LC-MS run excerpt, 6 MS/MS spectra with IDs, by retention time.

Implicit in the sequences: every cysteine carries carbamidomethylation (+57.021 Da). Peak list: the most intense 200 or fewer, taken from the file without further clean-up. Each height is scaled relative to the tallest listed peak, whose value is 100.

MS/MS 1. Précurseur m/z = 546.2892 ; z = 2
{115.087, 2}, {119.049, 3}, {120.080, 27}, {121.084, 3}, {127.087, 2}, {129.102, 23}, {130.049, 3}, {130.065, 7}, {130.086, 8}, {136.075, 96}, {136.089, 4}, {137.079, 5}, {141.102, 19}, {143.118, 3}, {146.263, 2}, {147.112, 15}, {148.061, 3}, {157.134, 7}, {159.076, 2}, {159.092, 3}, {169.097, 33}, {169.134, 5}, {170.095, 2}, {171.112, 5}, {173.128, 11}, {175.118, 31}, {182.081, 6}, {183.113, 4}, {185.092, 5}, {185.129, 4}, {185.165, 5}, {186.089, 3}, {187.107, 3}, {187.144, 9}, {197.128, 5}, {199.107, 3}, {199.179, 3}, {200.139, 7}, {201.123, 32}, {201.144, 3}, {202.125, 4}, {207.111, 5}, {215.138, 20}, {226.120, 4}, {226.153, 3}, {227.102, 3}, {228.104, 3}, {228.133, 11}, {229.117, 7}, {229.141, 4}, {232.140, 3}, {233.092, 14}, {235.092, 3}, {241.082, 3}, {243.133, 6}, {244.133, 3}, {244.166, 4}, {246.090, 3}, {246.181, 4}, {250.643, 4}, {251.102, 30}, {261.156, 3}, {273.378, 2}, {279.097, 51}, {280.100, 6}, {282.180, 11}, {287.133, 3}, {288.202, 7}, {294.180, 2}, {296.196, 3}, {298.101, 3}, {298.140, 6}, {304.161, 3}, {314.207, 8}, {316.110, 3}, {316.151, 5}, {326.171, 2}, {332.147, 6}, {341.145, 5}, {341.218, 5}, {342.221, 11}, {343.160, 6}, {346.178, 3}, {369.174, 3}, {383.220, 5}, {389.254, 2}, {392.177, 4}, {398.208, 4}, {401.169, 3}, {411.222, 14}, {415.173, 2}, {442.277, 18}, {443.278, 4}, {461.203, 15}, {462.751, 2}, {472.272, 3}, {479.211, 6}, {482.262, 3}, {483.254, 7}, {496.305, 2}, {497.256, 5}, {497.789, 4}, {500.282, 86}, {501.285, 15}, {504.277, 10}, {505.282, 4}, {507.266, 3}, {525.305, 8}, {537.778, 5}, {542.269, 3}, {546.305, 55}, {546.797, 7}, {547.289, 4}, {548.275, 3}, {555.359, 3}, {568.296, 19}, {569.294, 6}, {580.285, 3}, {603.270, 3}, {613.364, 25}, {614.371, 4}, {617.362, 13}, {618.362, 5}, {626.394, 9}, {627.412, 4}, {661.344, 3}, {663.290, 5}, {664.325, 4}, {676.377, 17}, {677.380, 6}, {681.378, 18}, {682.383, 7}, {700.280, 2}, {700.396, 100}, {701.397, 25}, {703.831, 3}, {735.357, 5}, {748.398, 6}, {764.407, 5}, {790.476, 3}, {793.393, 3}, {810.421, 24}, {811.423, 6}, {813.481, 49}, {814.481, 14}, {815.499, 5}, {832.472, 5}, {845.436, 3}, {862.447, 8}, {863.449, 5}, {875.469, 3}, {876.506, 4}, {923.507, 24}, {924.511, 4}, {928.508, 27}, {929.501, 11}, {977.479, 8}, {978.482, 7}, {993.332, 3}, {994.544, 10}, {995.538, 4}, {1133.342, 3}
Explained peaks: y1+ 175.118, y2+ 304.161, y4+ 500.282, y4++ 250.643, y5+ 613.364, y6+ 700.396, y7+ 813.481, y8+ 928.508, b2+ 279.097, b3+ 392.177, b4+ 479.211, y2-NH3+ 287.133, y4-NH3+ 483.254, b4-H2O+ 461.203, a2+ 251.102, precursor-NH3++ 537.778, int PV-CO 169.134, int IS-CO 173.128, int IS-H2O 183.113, int PV 197.128, int IS 201.123, int DI 229.117, int ISL-H2O 296.196, int DIS-H2O 298.140, int ISL 314.207, int DIS 316.151, int PVE 326.171, Y immonium 136.075, Y immonium 13C 137.079, int IS 13C 202.125, b2+ 13C 280.100, y4+ 13C 501.285, y5+ 13C 614.371, y6+ 13C 701.397, y7+ 13C 814.481
Likeliest peptide: YDISLPVER [99%]
Elemental formula: C49H78N12O16 | Explained intensity: 45%

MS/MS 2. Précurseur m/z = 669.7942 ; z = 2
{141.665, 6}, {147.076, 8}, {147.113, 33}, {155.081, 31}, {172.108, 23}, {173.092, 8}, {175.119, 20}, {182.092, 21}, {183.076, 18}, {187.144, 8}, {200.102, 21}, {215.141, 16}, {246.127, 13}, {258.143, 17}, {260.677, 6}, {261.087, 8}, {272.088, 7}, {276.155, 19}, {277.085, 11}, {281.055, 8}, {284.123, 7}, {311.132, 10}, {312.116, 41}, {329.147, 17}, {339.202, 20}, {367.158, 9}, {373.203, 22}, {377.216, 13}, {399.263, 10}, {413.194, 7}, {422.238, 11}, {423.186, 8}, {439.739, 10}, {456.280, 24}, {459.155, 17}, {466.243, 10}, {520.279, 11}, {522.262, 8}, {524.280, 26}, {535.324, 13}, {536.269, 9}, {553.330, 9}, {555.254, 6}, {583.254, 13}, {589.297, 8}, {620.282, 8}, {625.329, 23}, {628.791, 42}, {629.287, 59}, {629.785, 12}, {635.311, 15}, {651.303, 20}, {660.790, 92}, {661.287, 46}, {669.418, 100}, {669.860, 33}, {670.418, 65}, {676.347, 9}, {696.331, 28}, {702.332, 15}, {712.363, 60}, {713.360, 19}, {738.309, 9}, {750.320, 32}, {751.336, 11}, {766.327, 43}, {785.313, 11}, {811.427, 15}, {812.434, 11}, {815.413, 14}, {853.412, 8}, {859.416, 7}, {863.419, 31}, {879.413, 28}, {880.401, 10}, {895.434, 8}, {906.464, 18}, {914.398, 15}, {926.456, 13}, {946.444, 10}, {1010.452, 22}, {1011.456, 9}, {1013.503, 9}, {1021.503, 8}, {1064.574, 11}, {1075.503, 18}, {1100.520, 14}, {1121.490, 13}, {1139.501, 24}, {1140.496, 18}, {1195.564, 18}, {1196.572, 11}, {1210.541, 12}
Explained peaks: y1+ 147.113, y2+ 276.155, y3+ 423.186, y4+ 536.269, y5+ 651.303, y6+ 766.327, y7+ 879.413, y8+ 1010.452, y9+ 1139.501, y10+ 1210.541, b2+ 200.102, b3+ 329.147, y2-H2O+ 258.143, y6-CH4SO+ 702.332, y7-CH4SO+ 815.413, y9-CH4SO+ 1075.503, y9-H2O+ 1121.490, b2-H2O+ 182.092, b2-NH3+ 183.076, b3-H2O+ 311.132, b3-NH3+ 312.116, b5-H2O+ 555.254, b7-H2O+ 785.313, a2+ 172.108, precursor-H2O++ 660.790, precursor-H2O++ 13C 661.287, y8+ 13C 1011.456, y9+ 13C 1140.496
Likeliest peptide: QAEMLDDLM[+15.9949]EK [98%]
Elemental formula: C54H91N13O22S2 | Explained intensity: 36%

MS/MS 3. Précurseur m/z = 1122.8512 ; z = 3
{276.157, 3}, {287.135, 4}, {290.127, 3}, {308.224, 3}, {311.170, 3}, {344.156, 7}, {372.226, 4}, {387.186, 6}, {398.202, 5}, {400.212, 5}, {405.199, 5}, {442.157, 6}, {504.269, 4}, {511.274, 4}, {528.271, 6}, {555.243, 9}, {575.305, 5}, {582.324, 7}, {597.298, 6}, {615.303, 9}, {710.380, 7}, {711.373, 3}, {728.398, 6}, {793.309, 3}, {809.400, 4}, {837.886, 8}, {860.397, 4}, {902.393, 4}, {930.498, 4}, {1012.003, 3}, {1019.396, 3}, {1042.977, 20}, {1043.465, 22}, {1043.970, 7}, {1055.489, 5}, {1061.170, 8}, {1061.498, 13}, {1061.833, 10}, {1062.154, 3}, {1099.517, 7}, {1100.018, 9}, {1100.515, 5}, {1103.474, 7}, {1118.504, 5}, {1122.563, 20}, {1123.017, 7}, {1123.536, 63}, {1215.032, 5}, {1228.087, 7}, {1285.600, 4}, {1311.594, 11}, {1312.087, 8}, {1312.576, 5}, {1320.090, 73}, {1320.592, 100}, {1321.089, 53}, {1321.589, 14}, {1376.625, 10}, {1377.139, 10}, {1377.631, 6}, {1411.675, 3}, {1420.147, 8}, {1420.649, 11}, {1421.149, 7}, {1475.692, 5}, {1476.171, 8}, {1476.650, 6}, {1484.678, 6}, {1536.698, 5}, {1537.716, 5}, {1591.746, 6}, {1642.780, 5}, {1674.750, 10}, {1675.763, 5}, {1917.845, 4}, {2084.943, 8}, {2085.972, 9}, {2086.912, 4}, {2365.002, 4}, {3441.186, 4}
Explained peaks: y2+ 276.157, y3+ 405.199, y4+ 504.269, y5+ 575.305, y7+ 809.400, y14+ 1536.698, y19+ 2084.943, y19++ 1042.977, y20++ 1099.517, y24++ 1320.090, y25++ 1376.625, y26++ 1420.147, y30++ 1591.746, b5+ 400.212, b6+ 528.271, b7+ 615.303, b8+ 728.398, y3-H2O+ 387.186, y24-NH3++ 1311.594, y27-NH3++ 1475.692, b4-H2O+ 311.170, b7-H2O+ 597.298, b8-H2O+ 710.380, b8-NH3+ 711.373, b30-NH3++ 1537.716, a5+ 372.226, int AQS 287.135, int SGAQ 344.156, int PNDD 442.157, int PNDDI 555.243, y20++ 13C 1100.018, y20++ 13C2 1100.515, y24-NH3++ 13C 1312.087, y24++ 13C 1320.592, y24++ 13C2 1321.089, y24++ 13C3 1321.589, y26++ 13C 1420.649, y26++ 13C2 1421.149
Likeliest peptide: LASGAQSIPNDDIPAHNEGPSLEEDSFAVEEK [90%]
Elemental formula: C143H220N38O56 | Explained intensity: 59%

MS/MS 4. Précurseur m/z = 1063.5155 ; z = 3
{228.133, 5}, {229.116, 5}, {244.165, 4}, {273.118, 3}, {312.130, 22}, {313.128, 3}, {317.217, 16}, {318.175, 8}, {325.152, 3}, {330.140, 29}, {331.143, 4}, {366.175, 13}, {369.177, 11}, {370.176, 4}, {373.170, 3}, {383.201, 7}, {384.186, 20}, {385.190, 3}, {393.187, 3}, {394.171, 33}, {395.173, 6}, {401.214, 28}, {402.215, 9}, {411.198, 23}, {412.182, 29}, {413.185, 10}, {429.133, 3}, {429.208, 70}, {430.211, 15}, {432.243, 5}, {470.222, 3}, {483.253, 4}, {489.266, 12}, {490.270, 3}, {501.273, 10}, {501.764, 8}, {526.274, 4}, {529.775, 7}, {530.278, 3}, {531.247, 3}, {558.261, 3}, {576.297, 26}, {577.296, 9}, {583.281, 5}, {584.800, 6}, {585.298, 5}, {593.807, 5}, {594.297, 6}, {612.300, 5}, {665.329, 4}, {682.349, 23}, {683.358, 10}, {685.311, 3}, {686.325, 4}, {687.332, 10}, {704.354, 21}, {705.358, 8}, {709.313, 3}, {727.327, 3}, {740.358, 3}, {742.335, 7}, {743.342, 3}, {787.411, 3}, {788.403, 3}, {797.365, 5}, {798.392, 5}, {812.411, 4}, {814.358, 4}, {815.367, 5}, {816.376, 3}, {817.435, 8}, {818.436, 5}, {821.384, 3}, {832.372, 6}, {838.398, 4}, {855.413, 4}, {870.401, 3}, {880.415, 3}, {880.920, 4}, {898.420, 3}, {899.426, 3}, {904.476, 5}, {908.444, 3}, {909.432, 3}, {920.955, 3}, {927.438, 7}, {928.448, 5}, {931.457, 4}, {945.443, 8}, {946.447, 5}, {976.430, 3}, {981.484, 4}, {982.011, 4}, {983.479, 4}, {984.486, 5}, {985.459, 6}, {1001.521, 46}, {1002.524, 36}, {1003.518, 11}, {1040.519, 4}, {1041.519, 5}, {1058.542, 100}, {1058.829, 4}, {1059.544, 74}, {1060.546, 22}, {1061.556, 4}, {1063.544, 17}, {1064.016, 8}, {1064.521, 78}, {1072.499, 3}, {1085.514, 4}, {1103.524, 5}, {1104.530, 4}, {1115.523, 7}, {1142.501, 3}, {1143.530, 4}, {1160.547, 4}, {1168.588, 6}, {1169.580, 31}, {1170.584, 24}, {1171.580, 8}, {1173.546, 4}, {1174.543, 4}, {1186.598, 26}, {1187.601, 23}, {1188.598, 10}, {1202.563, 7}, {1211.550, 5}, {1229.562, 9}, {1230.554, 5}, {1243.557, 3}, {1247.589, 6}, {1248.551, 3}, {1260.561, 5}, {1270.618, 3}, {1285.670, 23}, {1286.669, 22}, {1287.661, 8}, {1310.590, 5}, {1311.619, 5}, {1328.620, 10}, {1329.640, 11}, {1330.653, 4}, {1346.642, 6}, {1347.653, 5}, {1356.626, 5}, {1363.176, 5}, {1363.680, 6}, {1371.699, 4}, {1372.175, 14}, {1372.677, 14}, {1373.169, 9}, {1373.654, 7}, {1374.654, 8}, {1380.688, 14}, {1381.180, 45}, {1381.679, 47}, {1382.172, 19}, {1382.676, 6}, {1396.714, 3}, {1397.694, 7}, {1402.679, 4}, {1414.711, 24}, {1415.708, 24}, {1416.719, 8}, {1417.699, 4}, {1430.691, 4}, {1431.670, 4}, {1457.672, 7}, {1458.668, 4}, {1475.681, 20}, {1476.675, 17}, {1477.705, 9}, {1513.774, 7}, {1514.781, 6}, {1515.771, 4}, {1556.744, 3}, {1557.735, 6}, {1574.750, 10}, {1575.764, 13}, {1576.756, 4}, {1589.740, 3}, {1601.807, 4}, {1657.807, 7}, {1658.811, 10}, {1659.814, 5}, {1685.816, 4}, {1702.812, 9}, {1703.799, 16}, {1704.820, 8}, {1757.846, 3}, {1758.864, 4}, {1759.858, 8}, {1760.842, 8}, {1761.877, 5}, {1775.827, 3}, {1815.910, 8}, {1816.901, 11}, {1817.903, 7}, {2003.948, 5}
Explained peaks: y3+ 317.217, y4+ 432.243, y5+ 489.266, y6+ 576.297, y7+ 704.354, y8+ 817.435, y9+ 904.476, y10+ 1001.521, y11+ 1058.542, y11++ 529.775, y12+ 1186.598, y12++ 593.807, y13+ 1285.670, y14+ 1414.711, y15+ 1513.774, y19+ 1815.910, y29++ 1380.688, b4+ 330.140, b5+ 429.208, b7+ 583.281, b8+ 682.349, b10+ 898.420, b11+ 985.459, b12+ 1072.499, b13+ 1173.546, b14+ 1260.561, y7-NH3+ 687.332, y10-NH3+ 984.486, y11-NH3+ 1041.519, y12-H2O+ 1168.588, y12-NH3+ 1169.580, y12-H2O++ 584.800, y14-H2O+ 1396.714, y14-NH3+ 1397.694, y29-NH3++ 1372.175, y33-NH3++ 1557.735, b4-H2O+ 312.130, b5-H2O+ 411.198, b5-NH3+ 412.182, b8-NH3+ 665.329, b10-H2O+ 880.415, b15-NH3+ 1356.626, a5+ 401.214, int QV 228.133, int VE 229.116, int GSQ 273.118, int PGVD 369.177, int GVDT 373.170, int PGVDT 470.222, b4+ 13C 331.143, a5+ 13C 402.215, b5-NH3+ 13C 413.185, b5+ 13C 430.211, y5+ 13C 490.270, y11++ 13C 530.278, y6+ 13C 577.296, y12-H2O++ 13C 585.298, b8+ 13C 683.358, y7+ 13C 705.358, y8+ 13C 818.436, b10+ 13C 899.426, y10+ 13C 1002.524, y11+ 13C 1059.544, y11+ 13C2 1060.546, y11+ 13C3 1061.556, y12-NH3+ 13C 1170.584, y12-NH3+ 13C2 1171.580, b13+ 13C 1174.543, y12+ 13C 1187.601, y12+ 13C2 1188.598, y13+ 13C 1286.669, y29-NH3++ 13C 1372.677, y29-NH3++ 13C2 1373.169, y14+ 13C 1415.708, y14+ 13C2 1416.719, y15+ 13C 1514.781, y19+ 13C 1816.901, y19+ 13C2 1817.903
Likeliest peptide: GGSQVPGVDTSSTSLGTGSVEVQGPSLQSGDIGK [99%]
Elemental formula: C131H218N38O54 | Explained intensity: 56%

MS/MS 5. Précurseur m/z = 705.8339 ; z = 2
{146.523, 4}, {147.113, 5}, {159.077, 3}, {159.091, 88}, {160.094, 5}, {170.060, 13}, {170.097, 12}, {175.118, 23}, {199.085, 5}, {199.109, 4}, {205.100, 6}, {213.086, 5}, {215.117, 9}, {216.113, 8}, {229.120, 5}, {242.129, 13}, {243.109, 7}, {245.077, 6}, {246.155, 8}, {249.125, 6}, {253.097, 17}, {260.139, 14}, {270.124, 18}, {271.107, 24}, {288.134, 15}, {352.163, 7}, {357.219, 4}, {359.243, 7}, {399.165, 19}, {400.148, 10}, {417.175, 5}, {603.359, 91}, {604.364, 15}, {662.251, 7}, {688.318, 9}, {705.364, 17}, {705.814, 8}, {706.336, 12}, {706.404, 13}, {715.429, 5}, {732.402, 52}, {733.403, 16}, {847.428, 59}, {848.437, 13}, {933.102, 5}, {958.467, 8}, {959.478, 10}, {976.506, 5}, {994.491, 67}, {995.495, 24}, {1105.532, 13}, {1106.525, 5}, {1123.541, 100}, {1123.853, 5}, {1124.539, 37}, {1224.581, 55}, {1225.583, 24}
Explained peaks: y1+ 175.118, y2+ 246.155, y3+ 359.243, y5+ 603.359, y6+ 732.402, y7+ 847.428, y8+ 994.491, y9+ 1123.541, y10+ 1224.581, b2+ 288.134, b3+ 417.175, y9-H2O+ 1105.532, b2-H2O+ 270.124, b3-H2O+ 399.165, a2+ 260.139, int DE 245.077, W immonium 159.091, W immonium 13C 160.094, y5+ 13C 604.364, y6+ 13C 733.403, y7+ 13C 848.437, y8+ 13C 995.495, y9+ 13C 1124.539, y10+ 13C 1225.583
Likeliest peptide: WTEFDEPFLAR [99%]
Elemental formula: C67H91N15O19 | Explained intensity: 73%

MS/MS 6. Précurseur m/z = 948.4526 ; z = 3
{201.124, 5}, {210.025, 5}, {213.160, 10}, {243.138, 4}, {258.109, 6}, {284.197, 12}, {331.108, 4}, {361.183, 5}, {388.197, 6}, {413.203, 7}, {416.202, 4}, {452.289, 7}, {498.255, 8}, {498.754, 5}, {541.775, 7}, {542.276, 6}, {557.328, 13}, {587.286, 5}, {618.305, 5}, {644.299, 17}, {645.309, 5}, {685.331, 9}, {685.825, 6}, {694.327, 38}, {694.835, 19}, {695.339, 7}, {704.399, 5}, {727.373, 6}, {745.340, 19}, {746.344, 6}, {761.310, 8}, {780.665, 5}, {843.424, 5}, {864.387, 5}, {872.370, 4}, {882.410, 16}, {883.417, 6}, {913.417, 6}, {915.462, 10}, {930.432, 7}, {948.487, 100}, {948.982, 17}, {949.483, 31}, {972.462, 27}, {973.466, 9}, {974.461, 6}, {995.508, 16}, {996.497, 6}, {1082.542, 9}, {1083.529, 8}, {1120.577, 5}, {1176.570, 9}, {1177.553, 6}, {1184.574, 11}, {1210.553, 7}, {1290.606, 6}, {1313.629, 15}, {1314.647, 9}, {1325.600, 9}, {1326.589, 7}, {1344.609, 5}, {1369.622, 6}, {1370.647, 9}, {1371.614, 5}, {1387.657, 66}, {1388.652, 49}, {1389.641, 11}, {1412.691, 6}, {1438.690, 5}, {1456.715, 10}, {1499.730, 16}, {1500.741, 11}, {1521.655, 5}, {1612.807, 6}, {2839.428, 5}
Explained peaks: y3+ 361.183, y5+ 587.286, y6+ 644.299, y7+ 745.340, y9+ 915.462, y10+ 972.462, y12+ 1176.570, y13+ 1290.606, y14+ 1387.657, y14++ 694.327, b4+ 413.203, b9+ 882.410, b10+ 995.508, b11+ 1082.542, b14+ 1456.715, y14-NH3+ 1370.647, y14-H2O++ 685.331, y14-NH3++ 685.825, b13-H2O+ 1325.600, b14-H2O+ 1438.690, int LS 201.124, int GLL 284.197, y14++ 13C 694.835, y14++ 13C2 695.339, y7+ 13C 746.344, b9+ 13C 883.417, y10+ 13C 973.466, y10+ 13C2 974.461, y14+ 13C 1388.652
Likeliest peptide: SPLDPDSGLLSCTLPNGFGGLTGPEGER [90%]
Elemental formula: C121H191N33O44S | Explained intensity: 48%

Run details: The sample comes from Cricetulus griseus. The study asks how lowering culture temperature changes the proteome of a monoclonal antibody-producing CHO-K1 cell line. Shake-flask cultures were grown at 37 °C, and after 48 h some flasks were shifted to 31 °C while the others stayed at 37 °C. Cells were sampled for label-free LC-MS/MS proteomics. Sample details: strain: CHO-K1 (monoclonal antibody producing); material: cells; medium: SFM-II; treatment: temperature shift to 31 °C. Digestion protease: trypsin. Fragmentation by HCD; spectra measured on Orbitrap Eclipse.